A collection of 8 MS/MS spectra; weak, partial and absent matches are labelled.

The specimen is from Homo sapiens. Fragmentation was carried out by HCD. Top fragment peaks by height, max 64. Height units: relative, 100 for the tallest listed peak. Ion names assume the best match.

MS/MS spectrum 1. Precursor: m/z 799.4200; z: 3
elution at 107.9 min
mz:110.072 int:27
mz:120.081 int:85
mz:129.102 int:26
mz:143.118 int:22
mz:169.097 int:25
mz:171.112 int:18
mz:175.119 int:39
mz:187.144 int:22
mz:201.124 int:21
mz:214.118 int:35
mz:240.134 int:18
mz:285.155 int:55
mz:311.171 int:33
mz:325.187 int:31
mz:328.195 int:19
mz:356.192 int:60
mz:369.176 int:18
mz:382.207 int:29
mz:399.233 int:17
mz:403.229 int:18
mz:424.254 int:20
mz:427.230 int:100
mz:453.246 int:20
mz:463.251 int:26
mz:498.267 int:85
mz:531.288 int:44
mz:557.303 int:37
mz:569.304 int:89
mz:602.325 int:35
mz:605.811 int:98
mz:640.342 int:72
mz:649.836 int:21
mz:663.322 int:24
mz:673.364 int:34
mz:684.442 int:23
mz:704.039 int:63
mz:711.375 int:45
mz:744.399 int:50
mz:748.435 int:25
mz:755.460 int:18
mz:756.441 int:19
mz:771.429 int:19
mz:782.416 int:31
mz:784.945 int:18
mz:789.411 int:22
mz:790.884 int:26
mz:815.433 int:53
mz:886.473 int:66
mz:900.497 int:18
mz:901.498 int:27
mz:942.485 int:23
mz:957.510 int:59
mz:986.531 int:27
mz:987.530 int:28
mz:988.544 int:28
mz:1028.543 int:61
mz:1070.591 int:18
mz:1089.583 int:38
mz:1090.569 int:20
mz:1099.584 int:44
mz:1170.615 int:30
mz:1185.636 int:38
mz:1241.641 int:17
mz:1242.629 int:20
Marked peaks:
  1241.641 y14
  201.124 b2
  1089.583 y25-H2O²⁺
  463.251 b10-NH3²⁺
  640.342 b15-H2O²⁺
  782.416 b19-H2O²⁺
  988.544 b24-H2O²⁺
Potential peptides:
* TVALSAKEAAAAAAAAAAAAAAAQQQQ (low)
* AVSVSM[+15.9949]GLGVEALEHLSPGEQLR selected as M+1 (very low)

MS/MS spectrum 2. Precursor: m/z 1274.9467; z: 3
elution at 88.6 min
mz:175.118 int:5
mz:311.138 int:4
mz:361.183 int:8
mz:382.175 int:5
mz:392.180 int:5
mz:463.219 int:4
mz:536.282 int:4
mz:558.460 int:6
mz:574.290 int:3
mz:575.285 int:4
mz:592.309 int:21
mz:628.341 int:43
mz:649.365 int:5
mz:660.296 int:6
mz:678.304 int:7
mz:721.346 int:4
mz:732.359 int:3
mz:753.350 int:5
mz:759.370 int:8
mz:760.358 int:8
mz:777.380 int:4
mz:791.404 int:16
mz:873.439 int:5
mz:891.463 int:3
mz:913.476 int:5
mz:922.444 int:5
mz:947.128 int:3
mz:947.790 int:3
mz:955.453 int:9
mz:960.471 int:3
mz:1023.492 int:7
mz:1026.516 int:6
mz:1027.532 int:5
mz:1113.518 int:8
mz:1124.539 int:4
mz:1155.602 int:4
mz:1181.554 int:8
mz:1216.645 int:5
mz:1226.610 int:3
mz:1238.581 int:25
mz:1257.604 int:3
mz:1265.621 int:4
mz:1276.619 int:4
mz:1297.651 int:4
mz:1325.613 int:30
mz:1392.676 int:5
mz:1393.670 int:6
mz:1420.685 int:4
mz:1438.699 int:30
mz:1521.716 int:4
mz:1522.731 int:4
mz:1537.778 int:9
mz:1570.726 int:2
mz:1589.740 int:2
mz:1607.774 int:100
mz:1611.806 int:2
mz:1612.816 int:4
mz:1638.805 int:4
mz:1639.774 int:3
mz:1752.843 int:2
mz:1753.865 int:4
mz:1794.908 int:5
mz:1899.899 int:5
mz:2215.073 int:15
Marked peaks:
  175.118 y1
  361.183 y3
  628.341 y6
  791.404 y7
  922.444 y8
  1023.492 y9
  1124.539 y10
  1181.554 y11
  1238.581 y12
  1325.613 y13
  1438.699 y14
  1537.778 y15
  1638.805 y16
  1752.843 y17
  2215.073 y21
  463.219 b4
  1420.685 y14-H2O
  1589.740 b28-NH3²⁺
  392.180 DLY internal
Potential peptides:
* FN[+0.9840]SIMKC[+57.0215]DVDIRKDLYANTVLSGGTTMYPGIADR (high)

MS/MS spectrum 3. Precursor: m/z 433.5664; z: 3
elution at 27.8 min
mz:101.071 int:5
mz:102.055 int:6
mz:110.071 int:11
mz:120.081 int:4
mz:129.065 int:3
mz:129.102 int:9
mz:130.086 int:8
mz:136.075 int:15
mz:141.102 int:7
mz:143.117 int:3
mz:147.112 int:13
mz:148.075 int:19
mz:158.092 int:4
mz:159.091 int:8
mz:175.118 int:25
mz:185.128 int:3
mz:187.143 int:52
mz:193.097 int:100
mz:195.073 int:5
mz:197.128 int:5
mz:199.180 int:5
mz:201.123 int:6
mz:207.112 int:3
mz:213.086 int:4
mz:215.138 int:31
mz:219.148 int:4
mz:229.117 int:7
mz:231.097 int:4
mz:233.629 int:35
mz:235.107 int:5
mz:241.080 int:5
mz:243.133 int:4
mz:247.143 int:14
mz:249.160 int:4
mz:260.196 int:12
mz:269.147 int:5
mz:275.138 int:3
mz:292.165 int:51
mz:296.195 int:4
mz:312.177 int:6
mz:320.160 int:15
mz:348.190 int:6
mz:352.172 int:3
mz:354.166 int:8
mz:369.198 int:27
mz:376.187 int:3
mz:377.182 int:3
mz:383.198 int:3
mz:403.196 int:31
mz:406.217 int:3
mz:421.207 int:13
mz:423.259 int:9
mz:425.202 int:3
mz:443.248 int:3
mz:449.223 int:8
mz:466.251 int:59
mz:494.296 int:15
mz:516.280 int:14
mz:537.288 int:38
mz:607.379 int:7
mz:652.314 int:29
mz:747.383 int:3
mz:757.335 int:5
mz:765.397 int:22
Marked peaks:
  175.118 y1
  312.177 y2
  369.198 y3
  466.251 y4
  233.629 y4²⁺
  537.288 y5
  269.147 y5²⁺
  652.314 y6
  765.397 y7
  383.198 y7²⁺
  320.160 b2
  421.207 b3
  158.092 y1-NH3
  352.172 y3-NH3
  449.223 y4-NH3
  747.383 y7-H2O
  403.196 b3-H2O
  516.280 b4-H2O
  292.165 a2
  187.143 IT-CO internal
  197.128 IT-H2O internal
  201.123 ID-CO internal
  215.138 IT internal
  229.117 ID internal
  443.248 TIID internal
  110.071 imm H
  136.075 imm Y
Potential peptides:
* [+43.0058]-YITIIDAPGHR (very high)

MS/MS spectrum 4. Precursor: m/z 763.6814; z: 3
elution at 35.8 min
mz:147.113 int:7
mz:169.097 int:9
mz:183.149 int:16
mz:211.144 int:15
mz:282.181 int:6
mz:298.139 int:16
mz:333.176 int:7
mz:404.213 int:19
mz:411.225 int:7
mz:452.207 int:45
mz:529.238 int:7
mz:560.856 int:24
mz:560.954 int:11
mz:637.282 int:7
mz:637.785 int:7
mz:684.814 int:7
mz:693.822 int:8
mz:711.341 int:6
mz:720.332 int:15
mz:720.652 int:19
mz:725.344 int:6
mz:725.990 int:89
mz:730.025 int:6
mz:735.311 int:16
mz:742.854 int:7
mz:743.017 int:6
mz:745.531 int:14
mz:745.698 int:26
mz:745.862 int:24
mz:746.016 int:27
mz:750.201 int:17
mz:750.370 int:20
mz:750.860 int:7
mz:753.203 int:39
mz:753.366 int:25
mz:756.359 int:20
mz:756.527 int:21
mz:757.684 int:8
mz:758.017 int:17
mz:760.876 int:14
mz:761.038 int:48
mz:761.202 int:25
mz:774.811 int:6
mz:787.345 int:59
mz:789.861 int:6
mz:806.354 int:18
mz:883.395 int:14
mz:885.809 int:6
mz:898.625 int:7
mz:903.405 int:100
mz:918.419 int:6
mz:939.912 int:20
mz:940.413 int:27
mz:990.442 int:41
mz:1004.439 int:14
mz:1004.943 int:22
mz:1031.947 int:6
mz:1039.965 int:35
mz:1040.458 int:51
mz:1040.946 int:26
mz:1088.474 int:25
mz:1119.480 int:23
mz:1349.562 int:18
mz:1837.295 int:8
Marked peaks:
  147.113 y1
  333.176 y3
  404.213 y4
  735.311 y7
  806.354 y8
  903.405 y9
  452.207 y9²⁺
  990.442 y10
  1119.480 y11
  1349.562 y13
  789.861 y15²⁺
  939.912 y18²⁺
  1004.439 y19²⁺
  1039.965 y20²⁺
  1088.474 y21²⁺
  725.990 y21³⁺
  211.144 b2
  282.181 b3
  411.225 b4
  693.822 b13²⁺
  684.814 b13-H2O²⁺
  183.149 a2
  757.684 precursor-H2O³⁺
  758.017 precursor-NH3³⁺
  298.139 PAE internal
  940.413 y18²⁺ isotope
  1004.943 y19²⁺ isotope
  1040.458 y20²⁺ isotope
Potential peptides:
* LPAENGETKTEESPASDEAGEK (very high)

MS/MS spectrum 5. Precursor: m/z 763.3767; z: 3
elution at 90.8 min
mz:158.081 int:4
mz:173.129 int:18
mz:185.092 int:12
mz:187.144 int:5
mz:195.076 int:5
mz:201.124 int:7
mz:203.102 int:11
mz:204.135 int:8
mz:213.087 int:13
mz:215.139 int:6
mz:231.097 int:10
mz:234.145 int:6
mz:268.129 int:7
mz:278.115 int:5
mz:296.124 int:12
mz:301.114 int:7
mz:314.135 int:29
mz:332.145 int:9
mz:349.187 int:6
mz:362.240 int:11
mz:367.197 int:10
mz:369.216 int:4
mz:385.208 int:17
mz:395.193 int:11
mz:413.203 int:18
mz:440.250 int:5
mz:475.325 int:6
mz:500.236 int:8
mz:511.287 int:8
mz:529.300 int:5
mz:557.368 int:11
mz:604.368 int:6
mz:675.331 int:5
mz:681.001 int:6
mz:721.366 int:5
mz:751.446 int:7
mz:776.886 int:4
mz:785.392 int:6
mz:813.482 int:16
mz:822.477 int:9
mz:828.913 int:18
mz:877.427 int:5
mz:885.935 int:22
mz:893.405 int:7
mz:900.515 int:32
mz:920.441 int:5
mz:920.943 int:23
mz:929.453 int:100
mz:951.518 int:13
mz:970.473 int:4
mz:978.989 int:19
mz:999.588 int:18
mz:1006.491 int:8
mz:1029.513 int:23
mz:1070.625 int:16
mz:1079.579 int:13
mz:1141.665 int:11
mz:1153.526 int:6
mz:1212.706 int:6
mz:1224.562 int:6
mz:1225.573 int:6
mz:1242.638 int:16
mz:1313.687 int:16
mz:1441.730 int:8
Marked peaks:
  362.240 y3
  475.325 y4
  604.368 y5
  751.446 y6
  822.477 y7
  951.518 y8
  1079.579 y9
  1242.638 y10
  1313.687 y11
  1441.730 y12
  721.366 y12²⁺
  785.392 y13²⁺
  828.913 y14²⁺
  885.935 y15²⁺
  929.453 y16²⁺
  978.989 y17²⁺
  1029.513 y18²⁺
  231.097 b2
  332.145 b3
  776.886 y13-NH3²⁺
  877.427 y15-NH3²⁺
  920.441 y16-H2O²⁺
  920.943 y16-NH3²⁺
  970.473 y17-NH3²⁺
  213.087 b2-H2O
  314.135 b3-H2O
  413.203 b4-H2O
  500.236 b5-H2O
  203.102 a2
  173.129 TV-CO internal
  201.124 TV internal
Potential peptides:
* Q[+0.9840]TTVSNSQQAYQEAFEISKK (very high)

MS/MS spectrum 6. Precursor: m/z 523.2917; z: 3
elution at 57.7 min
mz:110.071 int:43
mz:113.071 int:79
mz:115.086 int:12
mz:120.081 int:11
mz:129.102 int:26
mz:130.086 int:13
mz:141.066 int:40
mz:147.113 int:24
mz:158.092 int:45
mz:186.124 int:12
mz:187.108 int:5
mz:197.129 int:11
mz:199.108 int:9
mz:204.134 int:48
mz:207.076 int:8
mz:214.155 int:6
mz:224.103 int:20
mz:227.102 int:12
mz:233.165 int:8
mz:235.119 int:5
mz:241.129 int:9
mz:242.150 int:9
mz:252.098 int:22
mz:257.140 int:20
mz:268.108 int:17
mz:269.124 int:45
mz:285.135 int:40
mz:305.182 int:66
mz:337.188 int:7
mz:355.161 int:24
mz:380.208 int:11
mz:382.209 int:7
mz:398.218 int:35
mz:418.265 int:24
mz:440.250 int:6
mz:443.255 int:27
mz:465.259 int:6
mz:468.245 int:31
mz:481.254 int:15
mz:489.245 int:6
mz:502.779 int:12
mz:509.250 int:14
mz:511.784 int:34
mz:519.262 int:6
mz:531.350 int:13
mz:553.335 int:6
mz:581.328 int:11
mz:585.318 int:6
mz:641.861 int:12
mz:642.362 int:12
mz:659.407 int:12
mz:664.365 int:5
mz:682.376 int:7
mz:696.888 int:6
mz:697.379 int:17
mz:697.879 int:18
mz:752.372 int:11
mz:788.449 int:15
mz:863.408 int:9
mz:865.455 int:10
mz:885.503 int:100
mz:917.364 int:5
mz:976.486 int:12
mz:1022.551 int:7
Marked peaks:
  147.113 y1
  204.134 y2
  305.182 y3
  418.265 y4
  531.350 y5
  659.407 y6
  788.449 y7
  885.503 y8
  443.255 y8²⁺
  511.784 y9²⁺
  585.318 y10²⁺
  641.861 y11²⁺
  519.262 b8²⁺
  129.102 y1-H2O
  130.086 y1-NH3
  186.124 y2-H2O
  187.108 y2-NH3
  502.779 y9-H2O²⁺
  696.888 y12-H2O²⁺
  697.379 y12-NH3²⁺
  269.124 b2-NH3
  382.209 b3-NH3
  199.108 PE-CO internal
  214.155 QL-CO internal
  227.102 PE internal
  235.119 HP internal
  242.150 QL internal
  257.140 FH-CO internal
  285.135 FH internal
  355.161 PEQ internal
  398.218 LFH internal
  468.245 PEQL internal
  581.328 PEQLI internal
  682.376 PEQLIT internal
  110.071 imm H
  120.081 imm F
  642.362 y11²⁺ isotope
  697.879 y12-NH3²⁺ isotope
Potential peptides:
* R[+0.9840]QLFHPEQLITGK (moderate)
* RQ[+0.9840]LFHPEQLITGK (very low)
* RQ[+0.9840]IFHPEQLITGK (very low)

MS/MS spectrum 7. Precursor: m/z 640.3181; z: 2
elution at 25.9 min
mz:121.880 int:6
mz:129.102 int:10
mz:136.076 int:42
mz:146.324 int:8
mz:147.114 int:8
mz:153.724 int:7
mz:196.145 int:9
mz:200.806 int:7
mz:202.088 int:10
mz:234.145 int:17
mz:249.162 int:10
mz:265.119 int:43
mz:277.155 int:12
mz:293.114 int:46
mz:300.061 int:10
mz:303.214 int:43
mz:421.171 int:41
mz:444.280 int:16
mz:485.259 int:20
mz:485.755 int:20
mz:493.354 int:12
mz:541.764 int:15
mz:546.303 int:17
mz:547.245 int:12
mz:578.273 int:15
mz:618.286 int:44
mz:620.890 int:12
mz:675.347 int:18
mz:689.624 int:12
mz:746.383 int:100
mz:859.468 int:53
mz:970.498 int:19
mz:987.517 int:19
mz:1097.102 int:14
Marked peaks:
  147.114 y1
  303.214 y2
  546.303 y4
  675.347 y5
  746.383 y6
  859.468 y7
  987.517 y8
  293.114 b2
  421.171 b3
  129.102 y1-H2O
  970.498 y8-NH3
  485.259 y8-H2O²⁺
  485.755 y8-NH3²⁺
  265.119 a2
  136.076 imm Y
Potential peptides:
* YEQLAEQN[+0.9840]RK (high)

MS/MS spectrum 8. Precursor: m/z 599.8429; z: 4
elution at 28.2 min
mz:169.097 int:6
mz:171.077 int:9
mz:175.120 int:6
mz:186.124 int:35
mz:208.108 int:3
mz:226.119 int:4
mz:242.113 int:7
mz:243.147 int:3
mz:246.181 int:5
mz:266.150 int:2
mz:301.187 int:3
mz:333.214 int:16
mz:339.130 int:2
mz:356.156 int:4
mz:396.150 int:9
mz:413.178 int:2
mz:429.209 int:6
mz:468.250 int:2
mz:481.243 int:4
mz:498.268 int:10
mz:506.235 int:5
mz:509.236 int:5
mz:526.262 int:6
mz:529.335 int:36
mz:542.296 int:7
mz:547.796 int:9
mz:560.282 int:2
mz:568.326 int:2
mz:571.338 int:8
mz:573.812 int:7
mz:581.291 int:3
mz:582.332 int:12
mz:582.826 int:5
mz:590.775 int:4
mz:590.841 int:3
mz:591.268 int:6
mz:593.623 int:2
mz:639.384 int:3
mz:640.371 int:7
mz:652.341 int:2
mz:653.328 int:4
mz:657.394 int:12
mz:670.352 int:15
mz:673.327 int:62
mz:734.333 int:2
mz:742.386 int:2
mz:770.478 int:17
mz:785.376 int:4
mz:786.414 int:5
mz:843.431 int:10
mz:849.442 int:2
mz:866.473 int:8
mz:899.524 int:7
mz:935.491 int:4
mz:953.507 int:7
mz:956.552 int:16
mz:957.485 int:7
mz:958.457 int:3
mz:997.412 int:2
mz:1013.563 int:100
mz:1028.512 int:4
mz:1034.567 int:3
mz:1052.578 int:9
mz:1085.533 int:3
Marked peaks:
  246.181 y2
  333.214 y3
  529.335 y5
  657.394 y6
  770.478 y7
  899.524 y8
  956.552 y9
  1013.563 y10
  571.338 y11²⁺
  639.384 y6-H2O
  640.371 y6-NH3
  1052.578 b12-H2O
  590.841 b13-H2O²⁺
  186.124 KG internal
  226.119 QP internal
  243.147 GKG internal
Potential peptides:
* LQATVVAVGSGSKGKGGEIQPVSVK (high)